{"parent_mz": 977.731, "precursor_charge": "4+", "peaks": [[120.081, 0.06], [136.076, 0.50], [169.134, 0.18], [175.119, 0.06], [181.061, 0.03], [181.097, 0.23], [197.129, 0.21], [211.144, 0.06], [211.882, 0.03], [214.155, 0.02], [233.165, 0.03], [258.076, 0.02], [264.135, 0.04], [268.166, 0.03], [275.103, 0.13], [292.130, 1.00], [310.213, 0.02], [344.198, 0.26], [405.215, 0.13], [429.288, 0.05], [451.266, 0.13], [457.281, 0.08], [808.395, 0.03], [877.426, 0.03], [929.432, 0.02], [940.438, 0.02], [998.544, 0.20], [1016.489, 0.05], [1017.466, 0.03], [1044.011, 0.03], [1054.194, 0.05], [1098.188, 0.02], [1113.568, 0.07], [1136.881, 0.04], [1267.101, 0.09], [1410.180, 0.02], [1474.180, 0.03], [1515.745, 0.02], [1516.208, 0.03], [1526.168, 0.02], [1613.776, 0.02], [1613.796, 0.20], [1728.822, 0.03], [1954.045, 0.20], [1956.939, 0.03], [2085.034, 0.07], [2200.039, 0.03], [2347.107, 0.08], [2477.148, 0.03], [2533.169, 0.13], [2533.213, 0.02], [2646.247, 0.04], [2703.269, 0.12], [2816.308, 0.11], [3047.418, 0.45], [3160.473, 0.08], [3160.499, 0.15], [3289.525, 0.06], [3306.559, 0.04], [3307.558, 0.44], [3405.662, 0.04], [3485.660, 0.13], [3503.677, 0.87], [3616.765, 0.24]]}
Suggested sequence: YQLPVFITENGLGEFDKVEDGTVQDDYRIDYLR - 99%
Chemical formula: C176H263N43O58 | Monoisotopic mass: 3906.8952 Da | Bonds covered: 19 of 32
Annotation:
m/z 175.119: y1+
m/z 451.266: y3+
m/z 998.544: y7+
m/z 1113.568: y8+
m/z 1613.796: y13+
m/z 1728.822: y14+
m/z 929.432: y15++
m/z 1956.939: y16+
m/z 2085.034: y17+
m/z 2200.039: y18+
m/z 2347.107: y19+
m/z 2533.169: y21+
m/z 1267.101: y21++
m/z 2646.247: y22+
m/z 2703.269: y23+
m/z 3047.418: y26+
m/z 1016.489: y26+++
m/z 3160.499: y27+
m/z 1054.194: y27+++
m/z 3307.558: y28+
m/z 3503.677: y30+
m/z 3616.765: y31+
m/z 292.130: b2+
m/z 405.215: b3+
m/z 3289.525: y28-H2O+
m/z 3485.660: y30-H2O+
m/z 275.103: b2-NH3+
m/z 264.135: a2+
m/z 169.134: int(PV-CO)
m/z 197.129: int(PV)
m/z 211.144: int(LP)
m/z 310.213: int(LPV)
m/z 344.198: int(PVF)
m/z 457.281: int(LPVF)
m/z 120.081: imm F
m/z 136.076: imm Y

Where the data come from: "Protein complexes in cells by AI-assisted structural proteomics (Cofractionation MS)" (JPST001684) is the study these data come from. Sample: Bacillus subtilis subsp. subtilis str. 168. Conditions of this sample: strain: 168. The protease here was trypsin. MS instrument: Q Exactive.